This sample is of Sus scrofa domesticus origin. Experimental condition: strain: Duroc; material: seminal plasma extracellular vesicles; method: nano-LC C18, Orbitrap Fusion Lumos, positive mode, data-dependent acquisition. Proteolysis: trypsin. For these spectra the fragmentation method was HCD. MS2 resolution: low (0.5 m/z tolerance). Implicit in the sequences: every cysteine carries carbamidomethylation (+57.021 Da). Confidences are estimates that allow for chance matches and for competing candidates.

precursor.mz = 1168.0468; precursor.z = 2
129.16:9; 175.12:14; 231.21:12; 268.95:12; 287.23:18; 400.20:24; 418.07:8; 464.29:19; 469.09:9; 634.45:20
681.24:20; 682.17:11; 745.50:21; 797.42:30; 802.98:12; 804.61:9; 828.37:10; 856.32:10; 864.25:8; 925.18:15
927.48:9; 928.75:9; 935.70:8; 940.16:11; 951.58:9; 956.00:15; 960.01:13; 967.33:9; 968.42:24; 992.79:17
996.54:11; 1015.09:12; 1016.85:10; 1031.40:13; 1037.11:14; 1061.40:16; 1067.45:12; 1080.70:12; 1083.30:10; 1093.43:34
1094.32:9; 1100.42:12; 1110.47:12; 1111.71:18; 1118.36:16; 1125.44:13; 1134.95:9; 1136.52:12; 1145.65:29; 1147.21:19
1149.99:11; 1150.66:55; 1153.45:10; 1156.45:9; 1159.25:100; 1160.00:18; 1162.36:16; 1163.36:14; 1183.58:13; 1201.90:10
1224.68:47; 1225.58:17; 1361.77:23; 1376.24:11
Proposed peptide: (+27.99)-SGNLSEDDKHNNAKYAVSMAR
Confidence in the match: 80%
Lower-ranked matches: S(+27.99)GNLSEDDKHNNAKYAVSMAR 5%
Peak annotations (best match): y1 = 175.12; b3 = 287.23; b4 = 400.20; y4 = 464.29; y6 = 634.45; y13++ = 745.50; y7 = 797.42; y14++ = 802.98; b8-H2O = 828.37; y16++ = 925.18; y9 = 996.54; b10-H2O = 1093.43; b10-H2O isotope = 1094.32; parent-H2O++ = 1159.25; y11 = 1224.68; y12 = 1361.77